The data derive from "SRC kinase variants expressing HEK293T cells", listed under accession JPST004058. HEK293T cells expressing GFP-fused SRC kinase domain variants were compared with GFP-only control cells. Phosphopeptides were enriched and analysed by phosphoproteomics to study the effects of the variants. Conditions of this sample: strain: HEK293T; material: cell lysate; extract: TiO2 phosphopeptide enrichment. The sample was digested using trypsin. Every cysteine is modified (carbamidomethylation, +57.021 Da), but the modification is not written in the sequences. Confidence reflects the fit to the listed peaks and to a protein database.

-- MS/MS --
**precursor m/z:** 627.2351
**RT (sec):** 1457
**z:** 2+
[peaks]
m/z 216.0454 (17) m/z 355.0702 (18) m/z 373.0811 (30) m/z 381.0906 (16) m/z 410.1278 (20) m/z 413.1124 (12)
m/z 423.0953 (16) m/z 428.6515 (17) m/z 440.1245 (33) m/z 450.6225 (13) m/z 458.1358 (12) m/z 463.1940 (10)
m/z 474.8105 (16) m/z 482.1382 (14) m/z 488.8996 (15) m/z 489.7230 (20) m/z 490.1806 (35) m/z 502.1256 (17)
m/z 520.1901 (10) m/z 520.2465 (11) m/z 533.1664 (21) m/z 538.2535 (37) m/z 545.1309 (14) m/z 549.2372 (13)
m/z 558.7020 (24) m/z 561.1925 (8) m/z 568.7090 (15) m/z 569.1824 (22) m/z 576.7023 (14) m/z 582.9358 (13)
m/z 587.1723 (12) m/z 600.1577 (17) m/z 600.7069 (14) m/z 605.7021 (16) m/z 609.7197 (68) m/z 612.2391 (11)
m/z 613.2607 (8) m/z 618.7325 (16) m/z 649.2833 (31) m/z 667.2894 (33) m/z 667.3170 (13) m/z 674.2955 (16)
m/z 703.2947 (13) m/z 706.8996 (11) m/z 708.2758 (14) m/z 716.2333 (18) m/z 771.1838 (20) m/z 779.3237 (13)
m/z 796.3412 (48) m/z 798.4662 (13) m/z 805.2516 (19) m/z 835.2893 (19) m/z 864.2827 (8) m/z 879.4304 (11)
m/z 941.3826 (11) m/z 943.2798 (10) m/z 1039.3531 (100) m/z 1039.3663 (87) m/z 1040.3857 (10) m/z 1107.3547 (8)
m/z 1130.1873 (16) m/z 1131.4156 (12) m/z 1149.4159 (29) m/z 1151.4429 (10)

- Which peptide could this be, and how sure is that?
  DVY(+79.97)EEFDEK, 99%

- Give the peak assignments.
  y4 = 538.2535; y5 = 667.2894; y6 = 796.3412; y7 = 1039.3663; y7²⁺ = 520.1901; b3 = 458.1358; b4 = 587.1723; b8 = 1107.3547; y4-H2O = 520.2465; y5-H2O = 649.2833; y6-NH3 = 779.3237; b3-H2O = 440.1245; precursor-NH3²⁺ = 618.7325; int(Y(+79.97)EE) = 502.1256

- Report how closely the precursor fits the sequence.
  The computed m/z is 627.2341; the error is therefore +1.6 ppm.

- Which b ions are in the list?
  b3, b4 and b8.